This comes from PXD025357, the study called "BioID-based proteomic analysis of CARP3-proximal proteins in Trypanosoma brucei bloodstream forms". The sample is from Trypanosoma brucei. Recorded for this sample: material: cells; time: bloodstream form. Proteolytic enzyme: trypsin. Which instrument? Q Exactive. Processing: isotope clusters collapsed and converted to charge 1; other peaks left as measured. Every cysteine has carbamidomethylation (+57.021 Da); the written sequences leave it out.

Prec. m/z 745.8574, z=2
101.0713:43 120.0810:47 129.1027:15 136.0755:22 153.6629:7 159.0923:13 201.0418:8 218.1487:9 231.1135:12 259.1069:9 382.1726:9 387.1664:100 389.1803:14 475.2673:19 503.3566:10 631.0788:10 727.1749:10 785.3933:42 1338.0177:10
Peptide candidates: {"[-17.0265]-QFQYGVFYAWAK": 0.90}
Theoretical neutral mass: 1489.7030 Da
Share of listed intensity explained: 83%
Cleavages seen: 5 of 11
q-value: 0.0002
From protein: V-type proton ATPase subunit (Tb05.29K2.750, Q57VV8)
Location: 341-352
Peak annotations: imm. Q = 101.0713, imm. F = 120.0810, y1-H2O = 129.1027, imm. Y = 136.0755, imm. W = 159.0923, y2 = 218.1487, a2 = 231.1135, b2 = 259.1069, internal FYA = 382.1726, b3 = 387.1664, y4 = 475.2673, y6 = 785.3933